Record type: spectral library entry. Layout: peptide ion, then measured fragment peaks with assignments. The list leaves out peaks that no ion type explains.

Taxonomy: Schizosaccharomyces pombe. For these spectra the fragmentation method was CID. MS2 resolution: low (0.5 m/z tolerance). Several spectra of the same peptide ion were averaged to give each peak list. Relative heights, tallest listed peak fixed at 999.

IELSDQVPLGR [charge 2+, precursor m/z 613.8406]
232.2(34) [y2]
243.1(136) [b2]
355.9(84) [b3]
442.3(999) [y4]
492.9(199) [y9++]
540.2(61) [b5-H2O]
541.3(129) [y5]
542.4(37) [y5 iso1]
558.3(56) [b5]
604.5(373) [p-H2O++]
686.2(78) [b6]
767.2(182) [b7-H2O or y7-NH3]
784.5(180) [y7]
785.4(559) [b7]
786.3(181) [b7 iso1]
853.4(42) [y8-H2O]
871.3(271) [y8]
872.2(72) [y8 iso1]
984.5(287) [y9]
985.6(114) [y9 iso1]
Reliability: secure

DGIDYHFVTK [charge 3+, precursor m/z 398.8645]
268.1(67) [b3-H2O]
286.1(25) [b3]
316.3(38) [y5++]
383.1(27) [b4-H2O]
455.4(999) [y7++]
494.3(51) [y4]
495.3(12) [y4 iso1]
512.0(189) [y8++]
540.4(39) [y9++]
Reliability: secure

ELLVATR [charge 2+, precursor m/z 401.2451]
175.1(56) [y1]
243.1(25) [b2]
276.2(116) [y2]
329.2(27) [y3-H2O]
347.1(999) [y3]
392.1(498) [p-H2O++]
446.3(141) [y4]
508.3(97) [b5-H2O]
559.4(80) [y5]
609.3(24) [b6-H2O]
Reliability: secure

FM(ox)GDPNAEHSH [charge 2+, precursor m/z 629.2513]
295.2(126) [b2]
467.2(439) [b4]
468.1(71) [b4 iso1]
509.3(38) [y4]
546.3(30) [b5-H2O]
580.0(187) [y5]
620.1(340) [p-H2O++]
749.2(56) [b7]
773.3(82) [y7-H2O]
791.3(999) [y7]
792.3(194) [y7 iso1]
906.4(29) [y8]
963.3(434) [y9]
964.4(78) [y9 iso1]
1015.4(35) [b9]
1102.5(48) [b10]
Reliability: secure

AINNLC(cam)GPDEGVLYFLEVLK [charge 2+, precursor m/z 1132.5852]
488.2(102) [y4]
526.2(109) [b5]
601.5(81) [y5]
669.2(264) [b6-NH3]
686.4(115) [b6]
743.4(75) [b7]
748.5(400) [y6]
911.6(357) [y7]
912.6(212) [y7 iso1]
955.5(72) [b9]
1024.6(386) [y8]
1025.4(100) [y8 iso1]
1041.0(85) [y18++]
1067.4(147) [b10-NH3]
1180.7(408) [y10]
1181.7(110) [y10 iso1]
1222.6(88) [b12-H2O]
1223.5(224) [b12-NH3]
1240.7(168) [b12]
1291.7(102) [y11-H2O]
1309.8(201) [y11]
1310.7(102) [y11 iso1]
1336.7(147) [b13-NH3]
1499.7(103) [b14-NH3]
1500.8(79) [b14-NH3 iso1]
1521.8(344) [y13]
1522.7(187) [y13 iso1]
1578.8(999) [y14]
1579.9(669) [y14 iso1]
1738.9(390) [y15]
1739.8(206) [y15 iso1]
Reliability: secure